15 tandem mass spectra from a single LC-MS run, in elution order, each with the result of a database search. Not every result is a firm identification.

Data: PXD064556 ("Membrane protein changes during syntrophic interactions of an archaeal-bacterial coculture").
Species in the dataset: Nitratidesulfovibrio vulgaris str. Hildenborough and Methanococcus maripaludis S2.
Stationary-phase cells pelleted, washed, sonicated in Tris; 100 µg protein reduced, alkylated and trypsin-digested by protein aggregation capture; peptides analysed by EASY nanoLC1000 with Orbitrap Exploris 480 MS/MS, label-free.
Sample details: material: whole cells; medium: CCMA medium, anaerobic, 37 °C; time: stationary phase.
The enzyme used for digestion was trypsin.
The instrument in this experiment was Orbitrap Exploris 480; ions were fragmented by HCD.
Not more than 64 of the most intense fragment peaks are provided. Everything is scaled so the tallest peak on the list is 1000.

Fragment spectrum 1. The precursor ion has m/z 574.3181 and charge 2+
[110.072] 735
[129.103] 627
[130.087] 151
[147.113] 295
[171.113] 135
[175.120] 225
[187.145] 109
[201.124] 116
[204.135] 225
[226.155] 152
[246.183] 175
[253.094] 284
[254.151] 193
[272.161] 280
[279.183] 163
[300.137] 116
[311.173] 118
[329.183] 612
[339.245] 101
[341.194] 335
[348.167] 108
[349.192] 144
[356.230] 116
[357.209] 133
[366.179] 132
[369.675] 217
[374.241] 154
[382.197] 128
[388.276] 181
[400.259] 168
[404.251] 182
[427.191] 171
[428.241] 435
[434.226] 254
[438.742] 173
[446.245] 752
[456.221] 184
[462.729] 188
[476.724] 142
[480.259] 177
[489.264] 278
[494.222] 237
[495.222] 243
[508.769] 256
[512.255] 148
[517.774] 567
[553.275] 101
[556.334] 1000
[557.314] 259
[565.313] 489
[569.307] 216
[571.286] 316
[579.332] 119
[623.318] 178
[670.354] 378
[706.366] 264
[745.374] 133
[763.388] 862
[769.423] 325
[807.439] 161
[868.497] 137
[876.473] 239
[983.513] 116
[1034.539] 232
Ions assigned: -
ID: unknown
Several fragments fit a peptide of similar m/z: HDLEKNDVVVHTGEK, 3+, precursor 573.96. Ions: y1 147.113, b2 253.094, b3 366.179, y4 434.226, b4 495.222, y5 571.286, b5 623.318, y6 670.354, y7 769.423, y9 983.513

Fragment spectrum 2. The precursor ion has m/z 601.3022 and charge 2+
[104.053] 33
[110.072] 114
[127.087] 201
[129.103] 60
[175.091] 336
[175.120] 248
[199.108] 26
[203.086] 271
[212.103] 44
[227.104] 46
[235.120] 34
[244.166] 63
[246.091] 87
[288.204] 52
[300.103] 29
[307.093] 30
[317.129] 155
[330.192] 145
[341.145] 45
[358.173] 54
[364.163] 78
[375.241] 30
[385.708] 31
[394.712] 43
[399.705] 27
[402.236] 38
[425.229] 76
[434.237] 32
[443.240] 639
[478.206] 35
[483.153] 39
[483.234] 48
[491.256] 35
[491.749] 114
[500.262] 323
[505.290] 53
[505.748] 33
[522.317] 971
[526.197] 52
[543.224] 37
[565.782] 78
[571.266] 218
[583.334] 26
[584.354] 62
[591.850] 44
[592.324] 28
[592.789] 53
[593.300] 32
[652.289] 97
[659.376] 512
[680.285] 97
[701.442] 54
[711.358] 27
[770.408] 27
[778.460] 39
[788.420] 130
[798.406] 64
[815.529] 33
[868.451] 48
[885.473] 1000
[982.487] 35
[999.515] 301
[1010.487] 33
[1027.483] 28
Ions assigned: -
ID: not identified

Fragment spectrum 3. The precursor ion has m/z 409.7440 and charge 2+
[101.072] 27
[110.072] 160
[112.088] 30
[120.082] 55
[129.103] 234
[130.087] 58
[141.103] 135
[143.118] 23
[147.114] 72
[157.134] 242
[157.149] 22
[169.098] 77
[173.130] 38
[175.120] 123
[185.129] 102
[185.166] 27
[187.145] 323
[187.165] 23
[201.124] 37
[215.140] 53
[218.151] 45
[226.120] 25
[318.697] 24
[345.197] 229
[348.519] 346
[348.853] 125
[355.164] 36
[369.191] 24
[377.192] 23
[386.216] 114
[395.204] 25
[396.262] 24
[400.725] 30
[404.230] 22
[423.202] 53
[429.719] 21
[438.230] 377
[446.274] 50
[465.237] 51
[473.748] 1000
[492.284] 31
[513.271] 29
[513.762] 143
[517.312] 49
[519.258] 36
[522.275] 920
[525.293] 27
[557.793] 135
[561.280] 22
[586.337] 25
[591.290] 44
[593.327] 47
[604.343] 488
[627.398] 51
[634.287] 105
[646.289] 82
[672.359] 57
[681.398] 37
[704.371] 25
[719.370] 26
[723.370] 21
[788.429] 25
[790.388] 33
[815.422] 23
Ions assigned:
Imm-R-17 112.088
y1 175.120
a2 187.145
b2 215.140
y4 446.274
b6-18 513.271
y5 517.312
y6-18 586.337
y6 604.343
ID: TLSASAIR, 70%; alternatively anything else, 30%

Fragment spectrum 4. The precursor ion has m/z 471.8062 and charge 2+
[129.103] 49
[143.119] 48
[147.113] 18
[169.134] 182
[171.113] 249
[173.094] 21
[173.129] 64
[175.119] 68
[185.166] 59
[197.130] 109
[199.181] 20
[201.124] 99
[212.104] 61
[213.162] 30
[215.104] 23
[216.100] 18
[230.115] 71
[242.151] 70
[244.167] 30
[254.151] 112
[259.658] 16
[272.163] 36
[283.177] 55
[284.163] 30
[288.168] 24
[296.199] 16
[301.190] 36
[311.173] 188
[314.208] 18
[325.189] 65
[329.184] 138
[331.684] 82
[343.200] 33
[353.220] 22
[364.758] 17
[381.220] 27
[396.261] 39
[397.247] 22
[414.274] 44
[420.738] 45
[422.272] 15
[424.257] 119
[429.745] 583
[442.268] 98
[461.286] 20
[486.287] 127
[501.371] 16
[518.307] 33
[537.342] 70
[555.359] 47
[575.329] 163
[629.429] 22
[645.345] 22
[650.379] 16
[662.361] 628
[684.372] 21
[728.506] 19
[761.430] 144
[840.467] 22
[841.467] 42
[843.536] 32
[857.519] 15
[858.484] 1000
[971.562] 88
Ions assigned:
y1-18 129.103
Imm-K(ac) 143.119
y1 147.113
a2 173.129
b2 201.124
a3 301.190
b3-18 311.173
b3 329.184
a4 414.274
b4-18 424.257
b4 442.268
b5-18 537.342
ID: ISQIIAK[Acetyl]K, 30%; alternatively ISQLIAK[Acetyl]K, 30%; alternatively anything else, 40%
Likely co-fragmented peptide: LGATVIPVSGGGTKR, 3+, precursor 471.61. Ions: b2 171.113, y1 175.119, b3 242.151, b4 343.200, y4 461.286, y5 518.307, y6 575.329, y7 662.361, y8 761.430, y9 858.484, y10 971.562

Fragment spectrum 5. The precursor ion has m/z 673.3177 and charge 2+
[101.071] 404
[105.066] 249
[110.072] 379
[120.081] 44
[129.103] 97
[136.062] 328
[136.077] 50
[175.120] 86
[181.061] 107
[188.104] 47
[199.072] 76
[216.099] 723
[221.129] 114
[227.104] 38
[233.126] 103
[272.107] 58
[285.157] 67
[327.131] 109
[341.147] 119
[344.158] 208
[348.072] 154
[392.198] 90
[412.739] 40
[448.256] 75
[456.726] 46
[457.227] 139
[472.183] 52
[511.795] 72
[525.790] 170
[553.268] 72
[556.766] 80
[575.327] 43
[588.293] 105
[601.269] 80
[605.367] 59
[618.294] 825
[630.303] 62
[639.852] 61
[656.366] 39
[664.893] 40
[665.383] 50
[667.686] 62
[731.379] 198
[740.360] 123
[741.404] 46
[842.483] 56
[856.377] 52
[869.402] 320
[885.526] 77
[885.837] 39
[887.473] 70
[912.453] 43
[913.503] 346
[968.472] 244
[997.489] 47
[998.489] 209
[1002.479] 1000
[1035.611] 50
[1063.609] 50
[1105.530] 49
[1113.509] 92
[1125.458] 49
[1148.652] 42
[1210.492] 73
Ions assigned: -
ID: unidentified

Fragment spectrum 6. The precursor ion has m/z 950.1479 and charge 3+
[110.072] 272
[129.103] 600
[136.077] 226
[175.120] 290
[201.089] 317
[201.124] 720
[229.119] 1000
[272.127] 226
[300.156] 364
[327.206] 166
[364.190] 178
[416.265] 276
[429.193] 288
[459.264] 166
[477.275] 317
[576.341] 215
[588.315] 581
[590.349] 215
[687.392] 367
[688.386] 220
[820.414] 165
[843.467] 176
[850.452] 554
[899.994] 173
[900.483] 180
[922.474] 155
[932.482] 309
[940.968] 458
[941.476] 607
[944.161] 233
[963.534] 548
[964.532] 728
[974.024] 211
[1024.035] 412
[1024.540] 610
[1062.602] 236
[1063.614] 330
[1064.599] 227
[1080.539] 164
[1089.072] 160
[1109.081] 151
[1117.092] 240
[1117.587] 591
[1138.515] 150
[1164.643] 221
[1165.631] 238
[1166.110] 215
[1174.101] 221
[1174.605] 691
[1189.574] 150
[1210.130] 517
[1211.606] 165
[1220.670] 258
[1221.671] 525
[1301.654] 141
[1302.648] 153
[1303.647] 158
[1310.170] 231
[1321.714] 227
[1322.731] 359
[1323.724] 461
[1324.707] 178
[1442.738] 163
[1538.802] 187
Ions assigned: -
ID: unassigned

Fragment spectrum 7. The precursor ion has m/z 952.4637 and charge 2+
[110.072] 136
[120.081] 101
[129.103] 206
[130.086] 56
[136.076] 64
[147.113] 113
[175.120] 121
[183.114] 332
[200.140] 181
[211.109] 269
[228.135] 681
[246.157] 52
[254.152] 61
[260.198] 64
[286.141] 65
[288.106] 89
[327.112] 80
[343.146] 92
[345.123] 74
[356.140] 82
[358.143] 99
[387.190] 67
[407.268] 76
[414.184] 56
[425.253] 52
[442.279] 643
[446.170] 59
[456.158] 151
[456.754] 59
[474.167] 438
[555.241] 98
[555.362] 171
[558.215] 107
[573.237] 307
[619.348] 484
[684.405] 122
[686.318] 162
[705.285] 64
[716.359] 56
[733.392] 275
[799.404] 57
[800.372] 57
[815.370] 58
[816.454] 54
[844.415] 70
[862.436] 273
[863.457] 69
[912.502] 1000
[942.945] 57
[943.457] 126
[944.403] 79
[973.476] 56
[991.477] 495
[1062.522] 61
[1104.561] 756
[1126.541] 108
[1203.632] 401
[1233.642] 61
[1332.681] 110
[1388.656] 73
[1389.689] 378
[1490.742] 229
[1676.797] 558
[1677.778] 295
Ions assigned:
y1 175.120
a2 200.140
b2-17 211.109
b2 228.135
y2 246.157
internal TSP 286.141
b6-17 555.241
y13 1332.681
y15 1490.742
y17 1676.797
ID: NLDAGTSTGTRPMTSPAAR, 25%; alternatively anything else, 75%

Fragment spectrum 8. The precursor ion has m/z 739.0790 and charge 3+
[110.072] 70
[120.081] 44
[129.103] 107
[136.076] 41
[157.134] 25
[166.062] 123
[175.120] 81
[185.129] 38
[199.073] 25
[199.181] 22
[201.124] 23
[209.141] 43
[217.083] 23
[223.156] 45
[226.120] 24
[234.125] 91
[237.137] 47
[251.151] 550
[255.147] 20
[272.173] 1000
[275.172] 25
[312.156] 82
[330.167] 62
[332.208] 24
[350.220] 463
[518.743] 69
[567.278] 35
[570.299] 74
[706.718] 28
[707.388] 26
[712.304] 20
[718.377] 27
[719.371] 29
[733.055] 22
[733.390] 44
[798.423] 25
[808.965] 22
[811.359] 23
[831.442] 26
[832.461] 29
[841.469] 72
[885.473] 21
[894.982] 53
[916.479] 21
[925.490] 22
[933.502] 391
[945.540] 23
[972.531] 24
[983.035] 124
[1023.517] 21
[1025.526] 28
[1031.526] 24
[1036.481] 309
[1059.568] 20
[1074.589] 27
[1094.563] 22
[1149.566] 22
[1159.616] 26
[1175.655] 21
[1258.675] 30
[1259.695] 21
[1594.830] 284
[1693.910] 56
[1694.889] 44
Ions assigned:
Imm-H 110.072
internal LA-28 157.134
y1 175.120
internal LA 185.129
internal TV 201.124
internal HV-28 209.141
a2 223.156
internal HV 237.137
b2 251.151
y2-17 255.147
y2 272.173
b3-18 332.208
b3 350.220
b13-18^2 707.388
y7 841.469
y16^2 933.502
b17^2 972.531
y17^2 983.035
ID: IHVPWTVLAELDGLQRDPR, 90%
Organism: Nitratidesulfovibrio vulgaris

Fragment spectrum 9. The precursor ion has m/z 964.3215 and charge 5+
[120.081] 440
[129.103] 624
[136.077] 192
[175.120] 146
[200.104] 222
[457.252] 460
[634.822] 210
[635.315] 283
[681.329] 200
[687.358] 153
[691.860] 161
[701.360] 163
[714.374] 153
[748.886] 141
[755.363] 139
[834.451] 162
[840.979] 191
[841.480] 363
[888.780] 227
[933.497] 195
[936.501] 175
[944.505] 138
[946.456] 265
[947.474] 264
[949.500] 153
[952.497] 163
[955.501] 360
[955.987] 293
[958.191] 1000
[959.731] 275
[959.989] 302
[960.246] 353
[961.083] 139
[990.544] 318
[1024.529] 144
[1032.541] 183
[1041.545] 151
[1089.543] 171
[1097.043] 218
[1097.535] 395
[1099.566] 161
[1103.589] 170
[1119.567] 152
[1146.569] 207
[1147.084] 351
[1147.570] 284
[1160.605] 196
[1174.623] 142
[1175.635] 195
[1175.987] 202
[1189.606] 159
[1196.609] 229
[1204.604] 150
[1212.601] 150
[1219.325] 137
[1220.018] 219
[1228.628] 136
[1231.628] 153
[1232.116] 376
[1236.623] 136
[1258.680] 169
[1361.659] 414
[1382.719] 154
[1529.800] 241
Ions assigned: -
ID: no confident match

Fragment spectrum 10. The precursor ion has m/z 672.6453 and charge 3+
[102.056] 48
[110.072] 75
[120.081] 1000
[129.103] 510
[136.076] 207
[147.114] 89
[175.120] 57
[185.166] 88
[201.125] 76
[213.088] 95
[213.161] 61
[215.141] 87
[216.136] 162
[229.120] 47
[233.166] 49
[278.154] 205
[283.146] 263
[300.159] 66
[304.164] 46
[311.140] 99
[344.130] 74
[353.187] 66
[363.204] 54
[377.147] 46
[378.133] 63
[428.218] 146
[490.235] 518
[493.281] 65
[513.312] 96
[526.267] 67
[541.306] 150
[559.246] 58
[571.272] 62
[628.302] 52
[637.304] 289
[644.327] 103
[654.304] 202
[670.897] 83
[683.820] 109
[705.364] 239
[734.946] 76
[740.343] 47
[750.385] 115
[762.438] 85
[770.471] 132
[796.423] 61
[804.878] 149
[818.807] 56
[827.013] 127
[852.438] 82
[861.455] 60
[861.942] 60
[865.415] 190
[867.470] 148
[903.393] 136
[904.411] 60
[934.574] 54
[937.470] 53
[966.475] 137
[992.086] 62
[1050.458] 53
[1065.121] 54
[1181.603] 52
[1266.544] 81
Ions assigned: -
ID: no confident match

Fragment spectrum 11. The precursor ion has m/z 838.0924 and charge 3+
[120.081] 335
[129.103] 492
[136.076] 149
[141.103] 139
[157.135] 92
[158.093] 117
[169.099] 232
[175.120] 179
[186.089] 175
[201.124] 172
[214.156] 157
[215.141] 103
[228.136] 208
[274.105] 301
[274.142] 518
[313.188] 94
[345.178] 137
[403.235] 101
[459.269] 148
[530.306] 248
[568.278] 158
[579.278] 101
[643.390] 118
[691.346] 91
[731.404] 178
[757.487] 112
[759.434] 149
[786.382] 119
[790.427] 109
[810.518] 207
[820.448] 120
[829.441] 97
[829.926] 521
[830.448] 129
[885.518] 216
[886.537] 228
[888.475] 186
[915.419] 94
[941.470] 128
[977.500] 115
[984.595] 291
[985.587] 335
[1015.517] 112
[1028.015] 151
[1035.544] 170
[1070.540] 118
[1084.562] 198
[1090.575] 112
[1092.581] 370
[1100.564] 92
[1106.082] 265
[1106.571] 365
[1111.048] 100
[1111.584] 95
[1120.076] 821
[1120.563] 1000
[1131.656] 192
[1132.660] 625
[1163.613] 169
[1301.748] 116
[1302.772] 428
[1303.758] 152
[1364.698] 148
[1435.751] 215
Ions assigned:
y3 274.142
y4 345.178
b10^2 579.278
b7 786.382
y15-18^2 790.427
b8 915.419
b18^2 1028.015
b19^2 1084.562
y20-18^2 1090.575
y10 1100.564
b20-18^2 1111.048
b20^2 1120.076
ID: EANRLSDEIEAALDELERLAPAS, 90%
Organism: Nitratidesulfovibrio vulgaris
Likely co-fragmented peptide: QIASNAGFEGSIVVER, 2+, precursor 838.94. Ions: y1 175.120, b3 313.188, y3 403.235, y10 1092.581, y11 1163.613, y13 1364.698

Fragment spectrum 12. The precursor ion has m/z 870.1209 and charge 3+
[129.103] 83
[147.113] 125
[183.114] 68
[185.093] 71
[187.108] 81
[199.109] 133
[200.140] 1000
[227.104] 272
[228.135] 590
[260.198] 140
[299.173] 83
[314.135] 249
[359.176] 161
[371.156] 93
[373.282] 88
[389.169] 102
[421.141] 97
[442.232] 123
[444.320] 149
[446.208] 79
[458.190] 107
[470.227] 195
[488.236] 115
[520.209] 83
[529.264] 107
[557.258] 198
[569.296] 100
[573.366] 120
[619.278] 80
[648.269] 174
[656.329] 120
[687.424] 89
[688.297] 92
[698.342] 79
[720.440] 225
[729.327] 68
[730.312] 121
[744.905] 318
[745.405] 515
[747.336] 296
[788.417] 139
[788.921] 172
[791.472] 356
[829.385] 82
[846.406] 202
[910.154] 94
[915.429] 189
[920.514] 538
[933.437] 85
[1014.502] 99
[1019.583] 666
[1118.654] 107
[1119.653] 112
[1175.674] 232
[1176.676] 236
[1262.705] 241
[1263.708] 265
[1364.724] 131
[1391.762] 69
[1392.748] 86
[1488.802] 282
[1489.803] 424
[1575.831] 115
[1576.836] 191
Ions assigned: -
ID: not identified

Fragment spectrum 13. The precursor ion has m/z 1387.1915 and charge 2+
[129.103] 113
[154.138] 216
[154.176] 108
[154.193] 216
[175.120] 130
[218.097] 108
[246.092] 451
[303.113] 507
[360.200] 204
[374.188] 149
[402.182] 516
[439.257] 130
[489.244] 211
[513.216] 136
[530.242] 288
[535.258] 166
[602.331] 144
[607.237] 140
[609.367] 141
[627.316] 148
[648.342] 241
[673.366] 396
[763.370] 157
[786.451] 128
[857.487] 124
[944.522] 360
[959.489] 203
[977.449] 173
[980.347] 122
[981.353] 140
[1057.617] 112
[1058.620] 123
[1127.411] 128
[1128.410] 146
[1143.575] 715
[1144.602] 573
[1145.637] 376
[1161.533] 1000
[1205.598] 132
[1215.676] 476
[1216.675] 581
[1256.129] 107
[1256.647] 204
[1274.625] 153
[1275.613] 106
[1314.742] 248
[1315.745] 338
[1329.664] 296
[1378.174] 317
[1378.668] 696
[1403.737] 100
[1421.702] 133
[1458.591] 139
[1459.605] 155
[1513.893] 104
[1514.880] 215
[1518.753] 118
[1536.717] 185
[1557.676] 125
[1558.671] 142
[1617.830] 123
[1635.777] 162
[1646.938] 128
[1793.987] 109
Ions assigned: -
ID: no peptide assigned

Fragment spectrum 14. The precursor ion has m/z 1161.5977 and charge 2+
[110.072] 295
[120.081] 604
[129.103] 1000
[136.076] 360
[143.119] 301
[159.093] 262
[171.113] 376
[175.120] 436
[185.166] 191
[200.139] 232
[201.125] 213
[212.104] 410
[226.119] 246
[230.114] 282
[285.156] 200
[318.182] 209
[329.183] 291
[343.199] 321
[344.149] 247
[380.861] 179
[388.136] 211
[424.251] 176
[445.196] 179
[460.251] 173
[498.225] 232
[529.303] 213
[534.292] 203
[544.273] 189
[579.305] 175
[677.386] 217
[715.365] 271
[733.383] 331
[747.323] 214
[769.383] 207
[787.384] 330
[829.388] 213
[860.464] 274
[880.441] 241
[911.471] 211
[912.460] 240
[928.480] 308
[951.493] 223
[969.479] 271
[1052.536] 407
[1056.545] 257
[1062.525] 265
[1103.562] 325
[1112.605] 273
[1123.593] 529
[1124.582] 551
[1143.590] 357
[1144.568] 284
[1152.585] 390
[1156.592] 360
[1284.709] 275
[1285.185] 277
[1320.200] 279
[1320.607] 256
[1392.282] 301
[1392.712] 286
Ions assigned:
Imm-F 120.081
Imm-W 159.093
b3-18 212.104
b3 230.114
b4 343.199
b5-18 424.251
internal VSEE 445.196
b6 529.303
y6-18 715.365
y6 733.383
b8-18 769.383
b8 787.384
y7 880.441
y8 951.493
y9 1052.536
y10 1123.593
y21-17^2 1124.582
parent-18^2 1152.585
ID: GTAIVSEEVEALATAFKATLDW, 90%
Organism: Nitratidesulfovibrio vulgaris

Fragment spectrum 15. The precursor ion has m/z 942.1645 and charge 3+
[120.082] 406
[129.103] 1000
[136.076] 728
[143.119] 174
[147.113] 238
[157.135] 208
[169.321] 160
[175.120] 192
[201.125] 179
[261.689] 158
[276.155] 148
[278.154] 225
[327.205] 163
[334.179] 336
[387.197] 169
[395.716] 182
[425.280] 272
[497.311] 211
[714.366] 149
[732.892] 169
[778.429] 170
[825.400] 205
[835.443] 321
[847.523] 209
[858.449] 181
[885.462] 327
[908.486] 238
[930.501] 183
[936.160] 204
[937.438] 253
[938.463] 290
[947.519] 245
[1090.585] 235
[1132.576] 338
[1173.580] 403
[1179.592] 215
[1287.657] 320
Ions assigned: -
ID: no peptide assigned